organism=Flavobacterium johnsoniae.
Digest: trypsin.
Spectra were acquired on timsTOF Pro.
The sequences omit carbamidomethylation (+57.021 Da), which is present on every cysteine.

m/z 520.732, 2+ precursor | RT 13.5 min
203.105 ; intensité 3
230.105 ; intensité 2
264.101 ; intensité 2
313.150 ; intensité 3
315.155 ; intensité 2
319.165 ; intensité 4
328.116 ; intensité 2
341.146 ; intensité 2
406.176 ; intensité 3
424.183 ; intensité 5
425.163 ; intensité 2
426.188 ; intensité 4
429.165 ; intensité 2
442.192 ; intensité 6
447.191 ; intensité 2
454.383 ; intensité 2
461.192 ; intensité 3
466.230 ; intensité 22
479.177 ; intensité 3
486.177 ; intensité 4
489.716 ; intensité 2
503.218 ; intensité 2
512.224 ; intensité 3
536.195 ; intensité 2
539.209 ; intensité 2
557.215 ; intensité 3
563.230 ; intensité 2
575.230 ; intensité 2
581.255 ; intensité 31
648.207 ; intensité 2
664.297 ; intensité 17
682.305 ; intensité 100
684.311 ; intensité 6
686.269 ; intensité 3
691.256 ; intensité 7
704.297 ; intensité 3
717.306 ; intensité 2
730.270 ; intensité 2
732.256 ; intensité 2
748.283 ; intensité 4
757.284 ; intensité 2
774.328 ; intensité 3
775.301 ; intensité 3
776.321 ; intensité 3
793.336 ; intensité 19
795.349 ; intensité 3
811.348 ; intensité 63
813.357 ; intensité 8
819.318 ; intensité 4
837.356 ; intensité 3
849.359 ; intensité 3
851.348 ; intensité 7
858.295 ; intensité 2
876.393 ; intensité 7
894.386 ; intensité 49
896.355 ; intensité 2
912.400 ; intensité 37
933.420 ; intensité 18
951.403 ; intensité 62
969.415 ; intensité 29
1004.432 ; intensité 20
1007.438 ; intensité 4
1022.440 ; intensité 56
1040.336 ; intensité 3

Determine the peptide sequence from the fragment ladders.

Precursor at m/z 520.732 and 2+, hence neutral mass 1039.449 Da.

Reading from the C-terminal end, the y series starts at water plus a proton (19.018):
y 319.165: +300.147 = residues left unassigned
y 466.230: +147.065 = F
y 581.255: +115.025 = D
y 682.305: +101.050 = T
y 811.348: +129.043 = tentatively E
y 912.400: +101.052 = T
y 969.415: +57.015 = G
End of the y ladder to MH+: 71.04 = A

Result: AGT(129.043 Da)TDF(300.147 Da), incomplete where a mass is shown.

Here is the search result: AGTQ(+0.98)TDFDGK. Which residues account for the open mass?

Gap 129.043 -> Q(+0.98) (129.043)
Gap 300.147 -> DGK (300.143)
The peptide's calculated mass is 1039.446 Da.

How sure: 0.99
Peaks accounted for: 319.165 [y(3)]; 341.146 [b(4)-H2O]; 406.176 [y(7)²⁺]; 442.192 [b(5)-H2O]; 466.230 [y(4)]; 479.177 [int(TDFD)]; 512.224 [prec-NH3²⁺]; 557.215 [b(6)-H2O]; 575.230 [b(6)]; 581.255 [y(5)]; 664.297 [y(6)-H2O]; 682.305 [y(6)]; 704.297 [b(7)-H2O]; 793.336 [y(7)-H2O]; 811.348 [y(7)]; 819.318 [b(8)-H2O]; 894.386 [y(8)-H2O]; 912.400 [y(8)]; 951.403 [y(9)-H2O]; 969.415 [y(9)]